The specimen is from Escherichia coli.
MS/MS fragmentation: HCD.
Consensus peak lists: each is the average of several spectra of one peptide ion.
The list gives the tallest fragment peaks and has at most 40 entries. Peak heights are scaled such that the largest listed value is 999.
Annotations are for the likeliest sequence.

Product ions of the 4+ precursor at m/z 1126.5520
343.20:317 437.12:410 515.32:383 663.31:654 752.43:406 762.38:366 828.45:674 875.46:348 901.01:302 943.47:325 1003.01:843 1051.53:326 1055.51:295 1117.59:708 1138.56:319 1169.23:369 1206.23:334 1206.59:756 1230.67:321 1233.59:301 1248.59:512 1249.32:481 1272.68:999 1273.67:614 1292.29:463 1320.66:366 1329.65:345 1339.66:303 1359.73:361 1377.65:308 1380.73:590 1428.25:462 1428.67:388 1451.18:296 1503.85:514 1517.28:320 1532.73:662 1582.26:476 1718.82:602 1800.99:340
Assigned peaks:
- 1003.01: y(17)^2+
- 828.45: y(7)
- 1532.73: y(25)^2+
- 1718.82: y(15)-17
- 1582.26: y(26)^2+
- 1292.29: y(32)^3+
- 1169.23: y(29)^3+
- 1051.53: y(18)-18^2+
- 943.47: y(8)
- 1377.65: y(23)^2+
- 1451.18: y(24)^2+
Best match: LQMQQLQQN[+0.9840]NIVYFDLDKYDIRSDFAQMLDAHANFLR (50%); else LQMQQLQQNN[+0.9840]IVYFDLDKYDIRSDFAQMLDAHANFLR (40%)